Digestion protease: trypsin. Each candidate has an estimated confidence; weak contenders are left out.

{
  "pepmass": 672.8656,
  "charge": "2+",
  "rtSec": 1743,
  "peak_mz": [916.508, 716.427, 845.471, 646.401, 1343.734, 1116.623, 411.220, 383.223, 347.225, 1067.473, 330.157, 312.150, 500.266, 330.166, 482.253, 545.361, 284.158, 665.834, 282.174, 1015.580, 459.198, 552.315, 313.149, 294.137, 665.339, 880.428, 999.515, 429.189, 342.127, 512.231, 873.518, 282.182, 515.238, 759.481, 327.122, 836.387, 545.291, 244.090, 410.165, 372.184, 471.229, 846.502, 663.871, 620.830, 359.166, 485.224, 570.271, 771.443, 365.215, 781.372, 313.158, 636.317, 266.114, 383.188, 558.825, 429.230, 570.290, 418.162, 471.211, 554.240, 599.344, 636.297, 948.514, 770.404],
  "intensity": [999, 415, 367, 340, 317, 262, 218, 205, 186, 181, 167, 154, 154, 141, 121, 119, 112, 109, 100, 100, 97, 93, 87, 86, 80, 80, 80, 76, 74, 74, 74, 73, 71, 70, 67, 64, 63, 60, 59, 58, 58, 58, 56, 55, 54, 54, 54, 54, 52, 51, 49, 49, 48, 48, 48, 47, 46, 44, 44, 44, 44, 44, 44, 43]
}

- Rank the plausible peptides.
  EVTVAEGNVVTVK (prob. 99%)

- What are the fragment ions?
  916.508  y9
716.427  y7
845.471  y8
1116.623  y11
411.220  b4-H2O
347.225  y3
312.150  b3-H2O
500.266  b5
330.166  b3
482.253  b5-H2O
545.361  y5
1015.580  y10
663.871  parent-H2O^2+
558.825  y11^2+
429.230  b4
599.344  y12-H2O^2+

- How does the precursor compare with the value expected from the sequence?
  Calculation gives m/z 672.8721, hence an error of -9.7 ppm.

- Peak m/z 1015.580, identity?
  m/z: 1015.580 | Ion: y10 | Description: the last 10 residues (VAEGNVVTVK), charge 1+